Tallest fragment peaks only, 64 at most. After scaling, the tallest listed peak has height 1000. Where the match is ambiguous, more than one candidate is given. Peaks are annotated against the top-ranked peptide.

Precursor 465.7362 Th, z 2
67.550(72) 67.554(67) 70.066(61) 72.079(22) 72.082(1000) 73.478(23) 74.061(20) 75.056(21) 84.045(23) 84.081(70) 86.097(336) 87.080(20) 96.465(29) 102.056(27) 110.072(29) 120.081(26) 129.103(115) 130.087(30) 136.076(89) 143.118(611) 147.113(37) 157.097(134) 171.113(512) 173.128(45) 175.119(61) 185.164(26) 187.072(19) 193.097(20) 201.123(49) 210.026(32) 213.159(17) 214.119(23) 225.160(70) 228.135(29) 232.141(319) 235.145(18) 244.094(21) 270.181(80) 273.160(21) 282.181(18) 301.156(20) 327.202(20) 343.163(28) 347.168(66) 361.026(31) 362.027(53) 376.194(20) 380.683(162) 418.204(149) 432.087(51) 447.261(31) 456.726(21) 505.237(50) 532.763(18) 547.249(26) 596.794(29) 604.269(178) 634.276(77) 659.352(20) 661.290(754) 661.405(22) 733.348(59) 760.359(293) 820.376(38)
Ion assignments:
175.119 y1
232.141 y2
347.168 y3
418.204 y4
547.249 y5
604.269 y6
661.290 y7
760.359 y8
380.683 y8++
171.113 b2
270.181 b3
327.202 b4
143.118 a2
456.726 prec-H2O++
129.103 internal-VG-CO
157.097 internal-VG
185.164 internal-IV-CO
187.072 internal-GE
213.159 internal-IV
214.119 internal-VGG
244.094 internal-GGE
343.163 internal-VGGE
72.082 immonium V
84.045 immonium E-H2O
86.097 immonium L/I
102.056 immonium E
Interpretation: GIVGGEAN[Deamidated]GR
Match confidence: secure
Mods: deamidation on N8
Explained intensity: 78%
Bonds covered: 8 of 9
Protein: Alkylglycerone-phosphate synthase (WBGene00092463, A0A2A6CE24)
Stretches of unproven order: G1-I2

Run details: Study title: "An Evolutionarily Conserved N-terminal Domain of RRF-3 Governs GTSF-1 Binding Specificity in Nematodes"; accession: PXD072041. Organisms in this study: Caenorhabditis briggsae and Pristionchus pacificus. The study tests whether the nematode GTSF-1 binds the RNA-dependent RNA polymerase RRF-3, rather than PIWI, across nematode species, and maps the binding domain. Immunoprecipitation with mass spectrometry of GTSF-1 from gravid adult lysates of C. briggsae and P. pacificus was compared with rabbit IgG control pull-downs or gtsf-1 deletion animals, with 4 biological replicates. Conditions of this sample: material: whole animals (gravid adults); genotype: wild type; treatment: IgG control (rabbit IgG); time: adult; extract: immunoprecipitation. The peptides result from digestion with trypsin. Recorded with HCD fragmentation (instrument: Q Exactive Plus).